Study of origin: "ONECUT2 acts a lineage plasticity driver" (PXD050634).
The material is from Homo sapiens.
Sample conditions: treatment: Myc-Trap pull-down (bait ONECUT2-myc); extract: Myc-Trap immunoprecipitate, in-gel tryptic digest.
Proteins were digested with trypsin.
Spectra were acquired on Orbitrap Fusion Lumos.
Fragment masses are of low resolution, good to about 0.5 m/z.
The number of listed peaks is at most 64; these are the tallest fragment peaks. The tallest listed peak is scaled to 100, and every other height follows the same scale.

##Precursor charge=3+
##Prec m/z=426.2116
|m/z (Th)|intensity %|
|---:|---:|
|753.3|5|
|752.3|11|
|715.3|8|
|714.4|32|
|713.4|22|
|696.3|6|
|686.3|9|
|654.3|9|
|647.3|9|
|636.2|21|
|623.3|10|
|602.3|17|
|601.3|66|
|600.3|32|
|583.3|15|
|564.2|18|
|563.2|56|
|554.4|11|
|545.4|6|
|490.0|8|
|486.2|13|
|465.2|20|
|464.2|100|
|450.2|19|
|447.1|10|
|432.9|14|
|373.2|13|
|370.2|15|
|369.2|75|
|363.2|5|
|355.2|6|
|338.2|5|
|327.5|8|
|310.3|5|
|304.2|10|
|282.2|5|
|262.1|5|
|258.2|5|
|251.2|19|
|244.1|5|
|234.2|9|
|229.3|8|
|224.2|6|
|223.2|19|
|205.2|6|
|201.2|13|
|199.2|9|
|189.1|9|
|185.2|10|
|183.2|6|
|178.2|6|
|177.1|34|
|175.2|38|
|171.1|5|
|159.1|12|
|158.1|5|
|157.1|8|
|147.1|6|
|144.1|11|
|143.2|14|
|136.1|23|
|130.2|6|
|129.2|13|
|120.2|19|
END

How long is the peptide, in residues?
The peptide is 10 residues long.

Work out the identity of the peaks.
y_1-H2O (157.1), y_1 (175.2), b_2 (258.2), y_4²⁺ (282.2), y_2 (304.2), b_3-H2O (355.2), b_3 (373.2), y_3 (464.2), y_3 13C (465.2), b_4 (486.2), y_4 (563.2), y_4 13C (564.2), b_5-H2O (583.3), b_5 (601.3), b_5 13C (602.3), b_6-H2O (696.3), b_6 (714.4), b_6 13C (715.3)

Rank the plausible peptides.
- KEDLDIVC(cam)ER (confidence 99%)